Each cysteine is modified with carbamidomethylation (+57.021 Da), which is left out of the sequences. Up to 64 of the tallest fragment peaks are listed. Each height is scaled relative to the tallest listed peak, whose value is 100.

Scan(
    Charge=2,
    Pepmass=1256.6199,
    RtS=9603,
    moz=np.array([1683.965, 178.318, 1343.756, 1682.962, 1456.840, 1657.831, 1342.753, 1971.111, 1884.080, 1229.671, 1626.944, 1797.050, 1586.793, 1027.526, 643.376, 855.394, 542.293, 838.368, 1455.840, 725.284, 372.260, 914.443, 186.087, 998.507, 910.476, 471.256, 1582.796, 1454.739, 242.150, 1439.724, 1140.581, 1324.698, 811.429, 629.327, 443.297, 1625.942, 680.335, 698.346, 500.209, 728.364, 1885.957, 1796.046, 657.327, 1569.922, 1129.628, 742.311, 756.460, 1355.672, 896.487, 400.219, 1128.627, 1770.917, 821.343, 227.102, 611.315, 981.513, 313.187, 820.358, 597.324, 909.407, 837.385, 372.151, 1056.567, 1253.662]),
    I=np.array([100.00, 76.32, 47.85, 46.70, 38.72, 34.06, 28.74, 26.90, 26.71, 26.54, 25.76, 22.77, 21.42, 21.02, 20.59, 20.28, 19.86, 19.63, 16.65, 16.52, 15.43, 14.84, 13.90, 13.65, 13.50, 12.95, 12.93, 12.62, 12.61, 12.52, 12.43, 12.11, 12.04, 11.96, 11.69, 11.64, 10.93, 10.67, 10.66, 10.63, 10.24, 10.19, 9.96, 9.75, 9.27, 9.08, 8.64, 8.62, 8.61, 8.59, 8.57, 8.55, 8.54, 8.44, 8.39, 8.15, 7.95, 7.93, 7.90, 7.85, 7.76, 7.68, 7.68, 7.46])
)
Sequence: GQGEQQNIAFDALAAHLATCIVQG
Assignment confidence: 0.90
Modifications: only the fixed ones | Calculated mass: 2511.2176 Da | Precursor mass error: +3.0 ppm | Share of listed intensity explained: 21% | Bonds covered: 11 of 23 | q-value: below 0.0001 | Measured neutral mass: 2511.225 Da | Residues whose order the peaks leave open: G1-Q2, G3-E4, Q6-N7, H16-G24
Marked peaks:
  186.087 b2+
  372.151 b4+
  500.209 b5+
  725.284 b7-NH3+
  742.311 b7+
  837.385 b8-H2O+
  838.368 b8-NH3+
  855.394 b8+
  909.407 b9-NH3+
  998.507 y9+
  1140.581 y11+
  1253.662 y12+
  1324.698 y13+
  1439.724 y14+
  1586.793 y15+
  1657.831 y16+
  1770.917 y17+
Probably mixed in: SALQAASSIGGLILTTEAAIAEAPKK/2 at m/z 1256.21, with y3+ 372.260, b4+ 400.219, y4+ 443.297, b5+ 471.256, b6+ 542.293, b7+ 629.327, y6+ 643.376, y7+ 756.460, b12+ 1056.567, y11+ 1128.627, y12+ 1229.671, y13+ 1342.753, y14+ 1455.840, y16+ 1625.942, y17+ 1682.962, y18+ 1796.046

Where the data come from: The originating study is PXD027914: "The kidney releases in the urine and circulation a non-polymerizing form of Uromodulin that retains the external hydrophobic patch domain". Protein digestion was performed with trypsin. The technique used to fragment the peptides was HCD.